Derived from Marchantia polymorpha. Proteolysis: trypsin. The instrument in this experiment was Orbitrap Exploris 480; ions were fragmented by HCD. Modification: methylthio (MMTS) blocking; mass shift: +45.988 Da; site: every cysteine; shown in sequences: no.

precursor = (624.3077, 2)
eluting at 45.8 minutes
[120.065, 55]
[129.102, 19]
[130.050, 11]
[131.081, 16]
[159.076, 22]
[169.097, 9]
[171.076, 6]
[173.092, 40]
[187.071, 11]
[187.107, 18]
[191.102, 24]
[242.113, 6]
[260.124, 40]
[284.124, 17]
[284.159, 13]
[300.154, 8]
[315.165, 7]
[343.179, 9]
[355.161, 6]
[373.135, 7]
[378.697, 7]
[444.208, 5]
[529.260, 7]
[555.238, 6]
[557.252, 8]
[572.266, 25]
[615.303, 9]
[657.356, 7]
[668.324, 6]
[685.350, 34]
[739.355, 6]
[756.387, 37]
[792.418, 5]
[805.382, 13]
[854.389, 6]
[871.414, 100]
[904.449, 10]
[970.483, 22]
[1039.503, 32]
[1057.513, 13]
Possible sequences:
1. KADEQLADVSAT (0.99)
Modified residues: none | Error: -2.6 ppm | Explained intensity: 84% | Source protein: Ribosomal protein L13a (AXG93_406s1550, A0A176VC95) | Position in protein: 189-200 | Taxon: Marchantia polymorpha | Peptide ends: one end was not made by the enzyme
Fragment assignments:
120.065	y1
131.081	internal SA-CO
159.076	internal SA
169.097	internal VS-H2O
173.092	y2-H2O
187.071	internal AD
187.107	internal VS
191.102	y2
260.124	y3-H2O
300.154	internal LAD
315.165	b3
343.179	b6 2+
373.135	internal DEQ
378.697	b7 2+
444.208	b4
529.260	b10 2+
555.238	b5-NH3
572.266	b5
615.303	prec-H2O 2+
657.356	a6
668.324	b6-NH3
685.350	b6
739.355	b7-NH3
756.387	b7
854.389	b8-NH3
871.414	b8
970.483	b9
1039.503	b10-H2O
1057.513	b10